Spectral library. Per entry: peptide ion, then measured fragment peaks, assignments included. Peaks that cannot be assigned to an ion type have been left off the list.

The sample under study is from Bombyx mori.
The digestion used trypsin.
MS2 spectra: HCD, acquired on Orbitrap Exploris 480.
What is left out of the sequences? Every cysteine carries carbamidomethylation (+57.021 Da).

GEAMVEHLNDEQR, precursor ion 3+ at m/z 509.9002
159.077 100 a2
175.119 29 y1
187.071 85 b2
258.108 21 b3
302.156 7 internal AMV
303.179 25 y2
366.176 14 internal VEH
432.222 19 y3
456.220 40 y7^2
511.741 14 y8-H2O^2
520.743 9 y8^2
547.244 13 y4
570.277 14 y9^2
635.796 10 y10^2
644.269 7 y5-NH3
661.292 55 y5
671.315 9 y11^2
774.375 69 y6
911.434 36 y7
1022.474 6 y8-H2O
1040.477 28 y8
1139.547 8 y9
Posterior probability: 99%